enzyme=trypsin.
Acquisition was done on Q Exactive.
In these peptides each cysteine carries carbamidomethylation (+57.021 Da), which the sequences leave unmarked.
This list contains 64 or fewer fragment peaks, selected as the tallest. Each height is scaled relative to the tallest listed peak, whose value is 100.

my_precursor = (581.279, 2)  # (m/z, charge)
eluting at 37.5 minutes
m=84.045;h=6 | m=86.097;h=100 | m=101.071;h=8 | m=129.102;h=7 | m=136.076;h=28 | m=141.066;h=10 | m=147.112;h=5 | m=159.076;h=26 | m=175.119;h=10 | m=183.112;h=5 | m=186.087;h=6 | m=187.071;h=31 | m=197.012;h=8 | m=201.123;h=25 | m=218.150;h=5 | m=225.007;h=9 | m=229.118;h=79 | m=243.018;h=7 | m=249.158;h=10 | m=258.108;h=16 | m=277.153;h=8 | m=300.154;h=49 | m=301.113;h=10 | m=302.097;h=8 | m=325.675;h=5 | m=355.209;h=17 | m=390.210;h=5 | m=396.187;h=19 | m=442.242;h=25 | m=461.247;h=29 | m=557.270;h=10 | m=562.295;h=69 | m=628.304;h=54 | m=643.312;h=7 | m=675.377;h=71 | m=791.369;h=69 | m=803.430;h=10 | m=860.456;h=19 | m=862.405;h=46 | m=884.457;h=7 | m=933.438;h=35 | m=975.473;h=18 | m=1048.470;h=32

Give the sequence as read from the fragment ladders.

The uncharged mass of the precursor at m/z 581.279 (2+) is 1160.543 Da.

y-ion ladder, read starting at the C-terminus, from H2O plus a proton (19.018):
y1 147.112: +128.094 = K
y2 218.150: +71.038 = A
y3 355.209: +137.059 = H
y4 442.242: +87.033 = S
y5 557.270: +115.028 = D
y6 628.304: +71.034 = A
y7 791.369: +163.065 = Y
y8 862.405: +71.036 = A
y9 933.438: +71.033 = A
y10 1048.470: +115.032 = D
The last y ion falls 113.08 short of MH+, which corresponds to L/I

b fragments, read from the N-terminus, starting with one proton (1.007):
b2 229.118: +228.111 = a mass that would fit D + L/I, or E + V, or M + P
b3 300.154: +71.036 = A

The assignment is IDAAYADSHAK, and calculation gives its mass as 1160.546 Da. The ladders do not distinguish L from I.

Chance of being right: 0.99
Assigned peaks: y1+ at 147.112; y2+ at 218.150; y3+ at 355.209; y4+ at 442.242; y5+ at 557.270; y6+ at 628.304; y7+ at 791.369; y7++ at 396.187; y8+ at 862.405; y9+ at 933.438; y10+ at 1048.470; b2+ at 229.118; b3+ at 300.154; y1-H2O+ at 129.102; a2+ at 201.123; internal DA-CO at 159.076; internal DA at 187.071; internal DAA at 258.108; immonium L/I at 86.097; immonium Y at 136.076